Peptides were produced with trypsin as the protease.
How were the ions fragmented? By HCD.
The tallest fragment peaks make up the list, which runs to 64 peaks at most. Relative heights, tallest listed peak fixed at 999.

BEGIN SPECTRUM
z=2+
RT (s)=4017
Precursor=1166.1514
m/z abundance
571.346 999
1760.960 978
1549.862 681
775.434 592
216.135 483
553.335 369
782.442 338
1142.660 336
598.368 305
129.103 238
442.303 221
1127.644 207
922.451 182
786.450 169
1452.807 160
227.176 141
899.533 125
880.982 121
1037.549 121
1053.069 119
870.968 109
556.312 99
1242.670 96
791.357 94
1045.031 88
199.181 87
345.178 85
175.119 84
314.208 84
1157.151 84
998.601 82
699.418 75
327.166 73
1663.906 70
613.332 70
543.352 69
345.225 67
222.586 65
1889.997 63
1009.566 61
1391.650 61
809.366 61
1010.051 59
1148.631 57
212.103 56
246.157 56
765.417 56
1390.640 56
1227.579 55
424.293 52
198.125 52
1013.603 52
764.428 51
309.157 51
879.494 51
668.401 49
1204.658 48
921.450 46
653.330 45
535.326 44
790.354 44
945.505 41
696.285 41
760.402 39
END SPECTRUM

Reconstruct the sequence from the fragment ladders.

The 2+ precursor at m/z 1166.1514 corresponds to a neutral mass of 2330.288 Da.

The y series is read from the C-terminus and starts from water plus a proton (19.018):
y1 175.119: +156.101 = R
y2 246.157: +71.038 = A
y3 345.225: +99.068 = V
y 598.368: +253.143 = a mass that would fit P + R
y 699.418: +101.050 = T
y 786.450: +87.032 = S
y 899.533: +113.083 = L/I
y 998.601: +99.068 = V
y 1127.644: +129.043 = E
y 1242.670: +115.026 = D
y 1452.807: +210.137 = a mass that would fit L/I + P
y 1549.862: +97.055 = P
y 1663.906: +114.044 = N
y 1760.960: +97.054 = P
y 1889.997: +129.037 = E
Gap from the last y ion to MH+: 441.30 = a gap, left open

The b ions, taken from the N-terminus, build up from a proton (1.007):
b2 227.176: +226.169 = maybe L/I + L/I
b3 314.208: +87.032 = S
b4 442.303: +128.095 = K
b5 571.346: +129.043 = E
b6 668.401: +97.055 = P
b7 782.442: +114.041 = N
b8 879.494: +97.052 = P
b 1204.658: +325.164 = a gap, left open

Sequence with mass gaps: {226.169}SKEPNP{210.137}DEVLST{253.143}VAR. Mass does not tell L from I, so L stands for either.

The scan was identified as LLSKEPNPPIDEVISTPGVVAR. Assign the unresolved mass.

LL weighs 226.168, for the gap of 226.169.
PI weighs 210.137, for the gap of 210.137.
PGV weighs 253.143, for the gap of 253.143.
Peptide mass: 2330.285 Da (calculated).

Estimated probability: 0.99
Marked peaks: 571.346 (b5), 1760.960 (y17), 1549.862 (y15), 775.434 (y15^2+), 216.135 (internal-SK), 553.335 (b5-18), 782.442 (b7), 598.368 (y6), 442.303 (b4), 1127.644 (y11), 786.450 (y8), 1452.807 (y14), 227.176 (b2), 899.533 (y9), 880.982 (y17^2+), 1053.069 (y20^2+), 1242.670 (y12), 199.181 (a2), 345.178 (internal-SKE), 175.119 (y1), 314.208 (b3), 1157.151 (prec-18^2+), 998.601 (y10), 699.418 (y7), 327.166 (internal-SKE-18), 1663.906 (y16), 613.332 (y12-17^2+), 543.352 (a5), 345.225 (y3), 1889.997 (y18), 212.103 (internal-PN), 246.157 (y2), 765.417 (b7-17), 424.293 (b4-18), 198.125 (internal-SK-18), 764.428 (b7-18), 309.157 (internal-PNP), 879.494 (b8), 668.401 (b6), 1204.658 (b11), 945.505 (y18^2+)